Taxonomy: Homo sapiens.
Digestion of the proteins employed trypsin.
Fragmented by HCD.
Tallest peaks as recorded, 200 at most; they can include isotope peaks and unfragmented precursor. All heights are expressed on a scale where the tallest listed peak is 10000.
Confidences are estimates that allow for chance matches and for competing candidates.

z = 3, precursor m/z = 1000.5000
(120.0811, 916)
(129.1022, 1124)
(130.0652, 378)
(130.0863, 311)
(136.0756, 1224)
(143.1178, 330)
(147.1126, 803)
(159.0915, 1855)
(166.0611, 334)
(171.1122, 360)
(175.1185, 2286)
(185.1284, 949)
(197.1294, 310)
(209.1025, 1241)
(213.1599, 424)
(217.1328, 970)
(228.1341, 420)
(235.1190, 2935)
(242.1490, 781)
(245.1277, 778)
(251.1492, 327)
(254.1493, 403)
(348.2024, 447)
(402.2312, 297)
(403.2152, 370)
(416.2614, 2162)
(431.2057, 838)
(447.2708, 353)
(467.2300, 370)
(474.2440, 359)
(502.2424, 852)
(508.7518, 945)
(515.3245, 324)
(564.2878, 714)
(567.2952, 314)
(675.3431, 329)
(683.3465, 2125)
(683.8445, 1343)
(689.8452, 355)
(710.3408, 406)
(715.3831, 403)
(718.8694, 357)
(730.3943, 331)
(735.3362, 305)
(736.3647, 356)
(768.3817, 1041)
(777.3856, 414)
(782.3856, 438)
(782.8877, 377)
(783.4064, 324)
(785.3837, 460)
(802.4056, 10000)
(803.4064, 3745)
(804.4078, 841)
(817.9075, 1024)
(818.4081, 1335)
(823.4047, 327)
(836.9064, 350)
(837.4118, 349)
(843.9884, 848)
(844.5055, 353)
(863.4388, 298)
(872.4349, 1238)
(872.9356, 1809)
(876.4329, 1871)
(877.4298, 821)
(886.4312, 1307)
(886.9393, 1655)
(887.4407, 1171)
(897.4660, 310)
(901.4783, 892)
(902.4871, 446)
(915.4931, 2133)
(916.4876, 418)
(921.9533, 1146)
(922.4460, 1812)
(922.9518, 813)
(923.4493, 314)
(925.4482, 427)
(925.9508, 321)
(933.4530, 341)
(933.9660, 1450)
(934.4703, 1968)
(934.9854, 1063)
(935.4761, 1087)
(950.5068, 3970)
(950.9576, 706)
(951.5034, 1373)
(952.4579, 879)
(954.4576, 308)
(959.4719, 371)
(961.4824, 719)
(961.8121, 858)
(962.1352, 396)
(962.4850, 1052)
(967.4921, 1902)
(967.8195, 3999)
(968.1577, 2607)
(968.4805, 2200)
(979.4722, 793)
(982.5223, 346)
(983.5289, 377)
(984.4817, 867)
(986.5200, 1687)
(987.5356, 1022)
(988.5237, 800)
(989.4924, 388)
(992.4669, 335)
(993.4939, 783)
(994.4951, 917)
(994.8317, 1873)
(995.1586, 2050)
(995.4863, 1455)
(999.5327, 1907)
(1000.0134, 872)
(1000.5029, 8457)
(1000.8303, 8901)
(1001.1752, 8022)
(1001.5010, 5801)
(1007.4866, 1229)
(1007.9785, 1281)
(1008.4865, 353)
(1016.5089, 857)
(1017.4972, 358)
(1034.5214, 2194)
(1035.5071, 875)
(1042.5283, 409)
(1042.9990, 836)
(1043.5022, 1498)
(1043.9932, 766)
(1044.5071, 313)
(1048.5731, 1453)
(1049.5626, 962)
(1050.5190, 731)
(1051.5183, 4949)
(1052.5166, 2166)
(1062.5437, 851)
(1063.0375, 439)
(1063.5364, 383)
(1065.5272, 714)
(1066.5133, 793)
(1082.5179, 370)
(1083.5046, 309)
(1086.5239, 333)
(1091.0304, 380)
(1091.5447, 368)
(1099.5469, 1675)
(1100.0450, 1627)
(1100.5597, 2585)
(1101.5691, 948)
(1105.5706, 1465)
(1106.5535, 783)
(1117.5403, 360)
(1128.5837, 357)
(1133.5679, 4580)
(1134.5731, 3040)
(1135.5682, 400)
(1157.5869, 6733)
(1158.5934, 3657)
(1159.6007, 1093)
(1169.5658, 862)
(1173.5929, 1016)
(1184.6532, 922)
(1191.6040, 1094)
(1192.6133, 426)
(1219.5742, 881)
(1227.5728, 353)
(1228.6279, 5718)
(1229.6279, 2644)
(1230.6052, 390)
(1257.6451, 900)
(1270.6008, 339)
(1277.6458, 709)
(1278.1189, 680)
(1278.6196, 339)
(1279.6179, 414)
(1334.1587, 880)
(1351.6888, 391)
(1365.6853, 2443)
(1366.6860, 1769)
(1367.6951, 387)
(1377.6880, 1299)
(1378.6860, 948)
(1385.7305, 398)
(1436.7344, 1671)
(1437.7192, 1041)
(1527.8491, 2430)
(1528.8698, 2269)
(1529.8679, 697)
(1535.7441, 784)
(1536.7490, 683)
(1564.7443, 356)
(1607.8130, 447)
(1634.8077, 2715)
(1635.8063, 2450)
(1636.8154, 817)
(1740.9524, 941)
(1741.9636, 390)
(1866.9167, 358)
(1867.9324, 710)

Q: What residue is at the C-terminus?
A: The residue is arginine (R).

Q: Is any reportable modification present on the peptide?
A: Yes: acetylation on the N-terminus.

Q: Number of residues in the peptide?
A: It contains 28 residues.

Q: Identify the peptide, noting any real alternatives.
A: (+42.01)-GPHLVQSDGTVPFWAHAGNAIPSSDQIR (highly likely)

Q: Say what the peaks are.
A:
| m/z | ion |
|---|---|
| 120.0811 | immonium F |
| 159.0915 | immonium W |
| 175.1185 | y1 |
| 185.1284 | int. AI |
| 197.1294 | int. VP |
| 209.1025 | int. AH |
| 213.1599 | int. LV |
| 217.1328 | int. PF-CO |
| 228.1341 | int. VQ |
| 235.1190 | int. PH |
| 242.1490 | int. QI |
| 245.1277 | int. PF |
| 251.1492 | int. HL |
| 348.2024 | int. PHL |
| 416.2614 | y3 |
| 431.2057 | int. PFW |
| 447.2708 | int. PHLV |
| 467.2300 | b9(2+) |
| 508.7518 | b10-H2O(2+) |
| 567.2952 | b11(2+) |
| 683.3465 | y13(2+) |
| 683.8445 | y13(2+) 13C |
| 710.3408 | y14-NH3(2+) |
| 718.8694 | y14(2+) |
| 782.3856 | b14(2+) |
| 782.8877 | b14(2+) 13C |
| 785.3837 | y7-NH3 |
| 802.4056 | y7 |
| 803.4064 | y7 13C |
| 804.4078 | y7 13C2 |
| 817.9075 | b15(2+) |
| 818.4081 | b15(2+) 13C |
| 876.4329 | b8 |
| 877.4298 | b8 13C |
| 886.4312 | b16(2+) |
| 886.9393 | b16(2+) 13C |
| 887.4407 | b16(2+) 13C2 |
| 897.4660 | y8-H2O |
| 915.4931 | y8 |
| 921.9533 | b17(2+) |
| 925.4482 | y17-NH3(2+) |
| 925.9508 | y17-NH3(2+) 13C |
| 933.4530 | b9 |
| 933.9660 | y17(2+) |
| 934.4703 | y17(2+) 13C |
| 967.4921 | y27(3+) |
| 967.8195 | y27(3+) 13C |
| 968.1577 | y27(3+) 13C2 |
| 986.5200 | y9 |
| 994.4951 | precursor-H2O(3+) |
| 994.8317 | precursor-NH3(3+) |
| 995.1586 | precursor-NH3(3+) 13C |
| 995.4863 | precursor-NH3(3+) 13C2 |
| 1000.5029 | precursor(3+) |
| 1000.8303 | precursor(3+) 13C |
| 1007.4866 | b19(2+) |
| 1042.9990 | b20(2+) |
| 1043.5022 | b20(2+) 13C |
| 1062.5437 | y20(2+) |
| 1063.0375 | y20(2+) 13C |
| 1063.5364 | y20(2+) 13C2 |
| 1091.0304 | b21-NH3(2+) |
| 1099.5469 | b21(2+) |
| 1100.0450 | b21(2+) 13C |
| 1100.5597 | y10 |
| 1101.5691 | y10 13C |
| 1105.5706 | a11 |
| 1133.5679 | b11 |
| 1134.5731 | b11 13C |
| 1135.5682 | b11 13C2 |
| 1157.5869 | y11 |
| 1158.5934 | y11 13C |
| 1159.6007 | y11 13C2 |
| 1191.6040 | b23(2+) |
| 1228.6279 | y12 |
| 1229.6279 | y12 13C |
| 1230.6052 | b12 |
| 1365.6853 | y13 |
| 1366.6860 | y13 13C |
| 1367.6951 | y13 13C2 |
| 1377.6880 | b13 |
| 1378.6860 | b13 13C |
| 1436.7344 | y14 |
| 1634.8077 | b15 |
| 1635.8063 | b15 13C |
| 1636.8154 | b15 13C2 |
| 1866.9167 | y17 |
| 1867.9324 | y17 13C |